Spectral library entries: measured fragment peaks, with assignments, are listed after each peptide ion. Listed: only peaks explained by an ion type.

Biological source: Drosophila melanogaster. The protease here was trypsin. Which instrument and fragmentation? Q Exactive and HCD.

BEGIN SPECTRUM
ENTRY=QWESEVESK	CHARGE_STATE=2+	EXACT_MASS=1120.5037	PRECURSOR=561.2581
m/z (Th)  Rel. Int.  Annotation
101.071  23  a1+
102.055  47  immonium E
129.102  100  y1-H2O+
130.086  39  y1-NH3+
147.113  63  y1+
216.133  12  y2-H2O+
234.145  66  y2+
287.152  14  a2+
297.135  18  b2-H2O+
298.117  31  b2-NH3+
328.113  11  int. ESE-H2O
345.176  29  y3-H2O+
346.124  8  int. ESE
363.187  19  y3+
426.175  10  b3-H2O+
462.256  20  y4+
552.254  25  precursor-H2O++
591.297  7  y5+
678.329  38  y6+
741.316  13  b6-H2O+
789.364  14  y7-H2O+
807.373  28  y7+
END SPECTRUM
Assignment confidence: 0.99

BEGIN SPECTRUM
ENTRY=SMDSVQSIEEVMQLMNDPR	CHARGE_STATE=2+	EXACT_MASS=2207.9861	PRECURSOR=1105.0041
m/z (Th)  Rel. Int.  Annotation
101.071  2  immonium Q
104.053  1  immonium M
169.097  1  int. SV-H2O
173.128  1  int. SI-CO
175.119  9  y1+
187.108  4  int. SV
191.085  5  a2+
198.088  1  int. QS-H2O
201.123  3  int. SI
203.066  3  int. DS
216.098  1  int. QS
219.080  6  b2+
228.135  2  int. VQ
229.118  3  int. EV
245.131  1  int. LM
254.161  2  y2-H2O+
255.144  3  y2-NH3+
272.171  100  y2+
297.156  1  int. SVQ-H2O
315.165  2  int. SVQ
316.096  2  b3-H2O+
334.106  6  b3+
373.190  1  int. MQL
403.128  8  b4-H2O+
421.137  6  b4+
430.194  1  int. DSVQ
458.222  1  int. QSIE
474.200  4  int. LMND
492.211  3  a5+
501.243  3  y4+
502.194  5  b5-H2O+
520.209  2  b5+
630.250  1  b6-H2O+
632.281  5  y5+
648.264  1  b6+
717.286  1  b7-H2O+
735.298  1  b7+
745.365  5  y6+
873.425  4  y7+
1004.463  9  y8+
1232.573  4  y10+
1361.617  10  y11+
1474.699  4  y12+
1561.734  6  y13+
1689.797  3  y14+
END SPECTRUM
Assignment confidence: 0.99

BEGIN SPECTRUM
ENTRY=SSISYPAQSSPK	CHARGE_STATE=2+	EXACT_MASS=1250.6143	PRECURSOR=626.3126
m/z (Th)  Rel. Int.  Annotation
101.071  23  immonium Q
129.102  50  y1-H2O+
130.086  13  y1-NH3+
136.076  43  immonium Y
147.076  17  a2+
147.113  27  y1+
157.061  8  b2-H2O+
175.071  21  b2+
226.155  7  y2-H2O+
244.165  26  y2+
270.144  26  b3-H2O+
288.155  8  b3+
297.154  20  int. PAQ
331.198  12  y3+
357.176  26  b4-H2O+
357.693  12  y7++
375.190  9  b4+
418.229  13  y4+
439.225  5  y8++
546.285  7  y5+
617.325  9  y6+
714.378  100  y7+
877.441  23  y8+
964.474  49  y9+
END SPECTRUM
Assignment confidence: 0.99

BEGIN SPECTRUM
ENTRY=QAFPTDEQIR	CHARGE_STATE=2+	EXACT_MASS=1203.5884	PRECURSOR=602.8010
m/z (Th)  Rel. Int.  Annotation
101.071  13  a1+
102.055  7  immonium E
112.088  2  immonium R-NH3
120.081  66  immonium F
158.091  4  y1-NH3+
171.112  7  int. PT-CO
172.107  23  a2+
175.119  30  y1+
182.092  42  b2-H2O+
183.077  8  b2-NH3+
189.088  3  int. TD-CO
199.071  4  int. TD-H2O
199.107  6  int. PT
200.102  30  b2+
217.082  6  int. TD
240.097  5  int. EQ-H2O
245.077  2  int. DE
258.108  5  int. EQ
271.176  5  y2-NH3+
288.202  17  y2+
314.136  3  int. PTD
329.159  11  b3-H2O+
330.142  12  b3-NH3+
347.169  23  b3+
416.261  8  y3+
429.718  33  y7++
443.179  3  int. PTDE
503.256  3  y8++
527.292  2  y4-H2O+
545.303  25  y4+
571.236  3  int. PTDEQ
593.794  9  precursor-H2O++
643.302  2  y5-NH3+
660.329  18  y5+
743.363  2  y6-H2O+
744.353  1  y6-NH3+
761.377  29  y6+
840.420  3  y7-H2O+
841.407  5  y7-NH3+
858.429  100  y7+
1005.490  33  y8+
1076.529  4  y9+
END SPECTRUM
Assignment confidence: 0.99

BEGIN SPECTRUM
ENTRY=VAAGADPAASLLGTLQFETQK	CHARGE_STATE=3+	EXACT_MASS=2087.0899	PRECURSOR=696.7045
m/z (Th)  Rel. Int.  Annotation
101.071  34  immonium Q
102.055  24  immonium E
120.081  100  immonium F
129.102  60  y1-H2O+
130.086  17  y1-NH3+
143.118  43  a2+
147.113  37  y1+
171.113  60  b2+
212.102  17  int. AAS-H2O
230.113  21  int. AAS
240.135  22  int. PAA
242.150  52  b3+
258.145  14  y2-NH3+
315.128  16  int. AGAD
325.186  16  int. TLQ-H2O
327.167  25  int. PAAS
343.197  11  int. TLQ
376.223  30  y3+
485.238  19  b6+
505.261  15  y4+
652.332  33  y5+
763.354  18  y6-NH3+
780.390  26  y6+
793.383  23  b10-H2O+
811.393  14  b10+
893.475  17  y7+
994.516  11  y8+
1033.530  12  y9-H2O+
1051.545  42  y9+
1164.614  12  y10+
END SPECTRUM
Assignment confidence: 0.99